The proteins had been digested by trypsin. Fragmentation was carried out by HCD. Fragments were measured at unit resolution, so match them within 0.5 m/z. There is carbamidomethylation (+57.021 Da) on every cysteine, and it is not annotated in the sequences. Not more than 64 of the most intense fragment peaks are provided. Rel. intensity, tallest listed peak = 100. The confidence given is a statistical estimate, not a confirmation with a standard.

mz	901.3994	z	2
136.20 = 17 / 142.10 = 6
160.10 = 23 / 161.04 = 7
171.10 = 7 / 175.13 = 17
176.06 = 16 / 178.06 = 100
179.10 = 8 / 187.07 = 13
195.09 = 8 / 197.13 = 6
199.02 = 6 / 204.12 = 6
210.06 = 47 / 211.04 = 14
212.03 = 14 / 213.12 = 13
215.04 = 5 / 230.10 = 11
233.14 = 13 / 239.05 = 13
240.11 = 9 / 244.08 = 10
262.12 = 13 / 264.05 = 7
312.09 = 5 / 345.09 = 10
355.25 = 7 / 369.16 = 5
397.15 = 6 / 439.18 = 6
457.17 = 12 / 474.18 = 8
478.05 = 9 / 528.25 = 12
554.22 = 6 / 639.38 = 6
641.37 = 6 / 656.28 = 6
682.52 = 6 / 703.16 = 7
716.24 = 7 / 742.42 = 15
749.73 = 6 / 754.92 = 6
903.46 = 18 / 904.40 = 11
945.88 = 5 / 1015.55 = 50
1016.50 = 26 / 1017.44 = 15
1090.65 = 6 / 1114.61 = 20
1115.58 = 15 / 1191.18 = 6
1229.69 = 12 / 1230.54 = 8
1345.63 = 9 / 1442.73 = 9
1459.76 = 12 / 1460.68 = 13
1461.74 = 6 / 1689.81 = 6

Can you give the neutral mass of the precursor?
(m/z − 1.00728) × 2 = 1800.784 Da.

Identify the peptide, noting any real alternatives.
ITQDDDVICSTEYSR
ID confidence: 99%
Not ruled out: none in contention

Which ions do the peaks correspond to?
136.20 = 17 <Y immonium> / 142.10 = 6 <?>
160.10 = 23 <?> / 161.04 = 7 <?>
171.10 = 7 <?> / 175.13 = 17 <y1>
176.06 = 16 <?> / 178.06 = 100 <?>
179.10 = 8 <?> / 187.07 = 13 <a2>
195.09 = 8 <?> / 197.13 = 6 <b2-H2O>
199.02 = 6 <?> / 204.12 = 6 <?>
210.06 = 47 <?> / 211.04 = 14 <?>
212.03 = 14 <?> / 213.12 = 13 <?>
215.04 = 5 <b2> / 230.10 = 11 <?>
233.14 = 13 <?> / 239.05 = 13 <?>
240.11 = 9 <?> / 244.08 = 10 <y2-H2O>
262.12 = 13 <y2> / 264.05 = 7 <?>
312.09 = 5 <?> / 345.09 = 10 <?>
355.25 = 7 <?> / 369.16 = 5 <?>
397.15 = 6 <?> / 439.18 = 6 <?>
457.17 = 12 <?> / 474.18 = 8 <?>
478.05 = 9 <?> / 528.25 = 12 <?>
554.22 = 6 <y4> / 639.38 = 6 <?>
641.37 = 6 <?> / 656.28 = 6 <?>
682.52 = 6 <?> / 703.16 = 7 <?>
716.24 = 7 <?> / 742.42 = 15 <y6>
749.73 = 6 <?> / 754.92 = 6 <?>
903.46 = 18 <?> / 904.40 = 11 <?>
945.88 = 5 <?> / 1015.55 = 50 <y8>
1016.50 = 26 <y8+i> / 1017.44 = 15 <?>
1090.65 = 6 <?> / 1114.61 = 20 <y9>
1115.58 = 15 <y9+i> / 1191.18 = 6 <?>
1229.69 = 12 <y10> / 1230.54 = 8 <?>
1345.63 = 9 <?> / 1442.73 = 9 <y12-NH3>
1459.76 = 12 <y12> / 1460.68 = 13 <y12+i>
1461.74 = 6 <?> / 1689.81 = 6 <?>